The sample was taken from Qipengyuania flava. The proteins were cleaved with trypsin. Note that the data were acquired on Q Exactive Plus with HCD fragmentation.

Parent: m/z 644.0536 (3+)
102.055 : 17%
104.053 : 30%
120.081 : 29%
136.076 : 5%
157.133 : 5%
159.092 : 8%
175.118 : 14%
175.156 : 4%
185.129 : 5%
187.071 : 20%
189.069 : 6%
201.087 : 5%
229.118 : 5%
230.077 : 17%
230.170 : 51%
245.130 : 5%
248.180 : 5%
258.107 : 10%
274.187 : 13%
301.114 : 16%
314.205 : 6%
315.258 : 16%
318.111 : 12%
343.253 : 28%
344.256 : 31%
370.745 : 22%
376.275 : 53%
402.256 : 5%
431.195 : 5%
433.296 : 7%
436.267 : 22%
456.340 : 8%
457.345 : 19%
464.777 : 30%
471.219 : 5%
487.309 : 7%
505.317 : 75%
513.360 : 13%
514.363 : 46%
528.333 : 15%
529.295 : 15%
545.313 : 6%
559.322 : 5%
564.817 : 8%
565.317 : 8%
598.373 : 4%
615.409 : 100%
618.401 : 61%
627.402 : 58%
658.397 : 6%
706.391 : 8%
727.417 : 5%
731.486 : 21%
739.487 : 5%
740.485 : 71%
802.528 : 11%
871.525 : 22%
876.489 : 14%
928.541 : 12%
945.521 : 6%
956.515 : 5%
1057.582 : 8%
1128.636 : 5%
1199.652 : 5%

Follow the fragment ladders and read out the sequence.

The uncharged mass of the precursor at m/z 644.0536 (3+) is 1929.139 Da.

The y ladder begins at 19.018 (water plus a proton) and is read from the C-terminus:
y1 376.275: +357.257 = K(+229.16)
y2 505.317: +129.042 = E
y3 618.401: +113.084 = L/I
y4 731.486: +113.085 = L/I
y5 802.528: +71.042 = A
MH+ exceeds the last y ion by 1127.62, corresponding to a stretch that the mass alone does not identify

b ladder (N-terminus first), start = proton (1.007):
b(n) 528.333: +527.326 = a stretch that the mass alone does not identify
b(n) 627.402: +99.069 = V
b(n) 740.485: +113.083 = L/I
b(n) 871.525: +131.040 = M
b(n) 928.541: +57.016 = G
b(n) 1057.582: +129.041 = E
b(n) 1199.652: +142.070 = a gap consistent with A + A

Given the precursor mass, the b ion at 1057.582 and the y ion at 802.528 break bonds that are 71.04 apart: A

These singly charged ions give only part of the sequence: [527.326 Da]VLMGEAALLEK[TMT6plex]. L = Leu or Ile.

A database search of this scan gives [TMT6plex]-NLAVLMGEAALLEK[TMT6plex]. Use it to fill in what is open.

527.326 Da is [TMT6plex]-NLA, whose residues add up to 527.327.
The peptide's calculated mass is 1929.137 Da.

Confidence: 98%
Identified fragments: imm E 102.055 | imm M 104.053 | whole tag 230.170 | int(GEA) 258.107 | int(MGE) 318.111 | y1 376.275 | int(LMGE) 431.195 | y2-H2O 487.309 | y2 505.317 | b3 528.333 | y3 618.401 | b4 627.402 | y4 731.486 | b5 740.485 | y5 802.528 | b6 871.525 | b7 928.541 | b8 1057.582 | b10 1199.652